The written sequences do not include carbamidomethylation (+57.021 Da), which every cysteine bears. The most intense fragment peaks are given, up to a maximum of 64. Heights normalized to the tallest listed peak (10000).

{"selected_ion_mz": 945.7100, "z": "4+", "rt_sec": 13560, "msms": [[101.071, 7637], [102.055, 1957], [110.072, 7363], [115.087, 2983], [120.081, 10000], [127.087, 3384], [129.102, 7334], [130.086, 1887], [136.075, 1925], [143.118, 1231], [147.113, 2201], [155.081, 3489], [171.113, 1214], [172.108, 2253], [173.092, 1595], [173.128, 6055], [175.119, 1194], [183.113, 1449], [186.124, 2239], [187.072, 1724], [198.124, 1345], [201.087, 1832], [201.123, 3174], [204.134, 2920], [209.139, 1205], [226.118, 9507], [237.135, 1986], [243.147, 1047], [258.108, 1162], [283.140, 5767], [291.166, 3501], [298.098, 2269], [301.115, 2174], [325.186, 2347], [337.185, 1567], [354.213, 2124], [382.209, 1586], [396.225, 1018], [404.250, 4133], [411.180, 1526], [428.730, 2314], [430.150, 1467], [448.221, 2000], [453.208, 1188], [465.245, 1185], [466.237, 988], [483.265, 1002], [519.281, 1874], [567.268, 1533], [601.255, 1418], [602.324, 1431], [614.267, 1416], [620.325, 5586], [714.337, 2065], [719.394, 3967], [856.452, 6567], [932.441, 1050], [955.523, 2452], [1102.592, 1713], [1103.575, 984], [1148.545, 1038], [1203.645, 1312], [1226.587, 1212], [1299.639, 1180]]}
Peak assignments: Q immonium at 101.07, E immonium at 102.06, H immonium at 110.07, F immonium at 120.08, internal-GP-CO at 127.09, y(1)-H2O at 129.10, y(1)-NH3 at 130.09, internal-LG-CO at 143.12, y(1) at 147.11, internal-GP at 155.08, internal-LG at 171.11, internal-AE-CO at 173.09, a(2) at 173.13, b(2)-H2O at 183.11, y(2)-H2O at 186.12, internal-EG at 187.07, internal-PQ-CO at 198.12, internal-AE at 201.09, b(2) at 201.12, y(2) at 204.13, internal-VH-CO at 209.14, internal-PQ at 226.12, internal-VH at 237.14, internal-AEG at 258.11, internal-GPQ at 283.14, y(3) at 291.17, internal-CH at 298.10, internal-GEN at 301.12, internal-PQV at 325.19, b(4)-H2O at 337.19, internal-GPQV at 382.21, internal-LGPQ at 396.23, y(4) at 404.25, internal-CHI at 411.18, y(8)++ at 428.73, internal-HVTD at 453.21, b(5)-H2O at 465.25, y(5) at 519.28, y(11)++ at 602.32, y(6) at 620.33, y(7) at 719.39, y(8) at 856.45, y(9) at 955.52, y(10) at 1102.59, y(11) at 1203.65, y(23)++ at 1299.64
Leading candidate: SLGPQVAEGENVFGVCHIFASFNDTFVHVTDLSGK selected as M+1
ID confidence: 55%
Close rivals: SLGPQVAEGENVFGVCHIFASFN[Deamidated]DTFVHVTDLSGK (confidence 30%); something else (confidence 15%)
Neutral mass: 3778.811 Da (M+1 peak)

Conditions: The biological source of the sample is Homo sapiens. Sample conditions: material: peripheral blood mononuclear cells; treatment: inflammatory stimulation plus dexamethasone; extract: nuclear proteins; method: Q Exactive LC-MS/MS. The experiment used HCD for fragmentation.